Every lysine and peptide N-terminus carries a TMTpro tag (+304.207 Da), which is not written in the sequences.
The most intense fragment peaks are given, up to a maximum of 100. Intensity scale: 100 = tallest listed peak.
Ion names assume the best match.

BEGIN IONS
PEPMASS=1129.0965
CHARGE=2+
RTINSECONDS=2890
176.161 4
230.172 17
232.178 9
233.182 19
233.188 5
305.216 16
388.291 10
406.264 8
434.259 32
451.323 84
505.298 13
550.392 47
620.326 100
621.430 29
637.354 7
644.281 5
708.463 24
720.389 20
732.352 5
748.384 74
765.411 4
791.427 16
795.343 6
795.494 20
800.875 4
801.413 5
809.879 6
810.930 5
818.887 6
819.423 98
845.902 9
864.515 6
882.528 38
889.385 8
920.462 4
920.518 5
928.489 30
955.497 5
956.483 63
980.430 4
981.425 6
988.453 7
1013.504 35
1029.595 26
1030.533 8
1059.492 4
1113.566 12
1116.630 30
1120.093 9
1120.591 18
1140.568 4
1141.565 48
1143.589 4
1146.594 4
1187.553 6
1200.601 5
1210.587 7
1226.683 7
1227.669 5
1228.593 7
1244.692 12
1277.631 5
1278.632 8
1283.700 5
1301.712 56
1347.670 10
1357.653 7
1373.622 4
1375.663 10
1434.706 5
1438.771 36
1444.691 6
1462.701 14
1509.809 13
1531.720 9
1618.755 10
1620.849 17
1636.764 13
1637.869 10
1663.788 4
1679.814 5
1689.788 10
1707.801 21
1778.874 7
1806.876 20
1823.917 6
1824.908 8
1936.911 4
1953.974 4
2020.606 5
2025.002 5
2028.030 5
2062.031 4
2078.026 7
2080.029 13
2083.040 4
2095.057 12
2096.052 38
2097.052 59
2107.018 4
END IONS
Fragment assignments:
whole tag: 305.22
a1: 406.26
b1: 434.26
y1: 451.32
b2: 505.30
y2: 550.39
b3: 620.33
y3: 621.43
y4: 708.46
a4: 720.39
b4: 748.38
a5: 791.43
y5: 795.49
b5-H2O: 801.41
b13-H2O++: 809.88
y13-NH3++: 810.93
b13++: 818.89
b5: 819.42
y6-H2O: 864.52
y6: 882.53
a6: 928.49
b6: 956.48
b7: 1013.50
y7: 1029.60
a8: 1113.57
y8: 1116.63
precursor-H2O++: 1120.09
precursor-NH3++: 1120.59
b8: 1141.57
a9: 1200.60
b9-H2O: 1210.59
y9-H2O: 1226.68
y9-NH3: 1227.67
b9: 1228.59
y9: 1244.69
y10-H2O: 1283.70
y10: 1301.71
a10: 1347.67
b10-H2O: 1357.65
b10: 1375.66
a11: 1434.71
y11: 1438.77
b11-H2O: 1444.69
b11: 1462.70
y12: 1509.81
b12-H2O: 1531.72
b13-H2O: 1618.76
y13-NH3: 1620.85
b13: 1636.76
y13: 1637.87
a14: 1679.81
b14-H2O: 1689.79
b14: 1707.80
a15: 1778.87
b15: 1806.88
ID: EADQAHGQSFSSSAVK [secure, 99%]
Chemical formula: C84[13C]14H155N23[15N]4O33; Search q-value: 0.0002; Protein: Transmembrane protein 201 (Tmem201, A2A8U2); Residues: 195-210; Protein's organism: Mus musculus; Residues the ladder does not order: none

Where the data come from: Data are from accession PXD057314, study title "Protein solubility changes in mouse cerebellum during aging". Taxonomy: Mus musculus. Sample conditions: run type: fraction series; material: cerebellum; fraction: 54. Digestion of the proteins employed trypsin. Fragmentation: HCD; instrument: Orbitrap Exploris 480.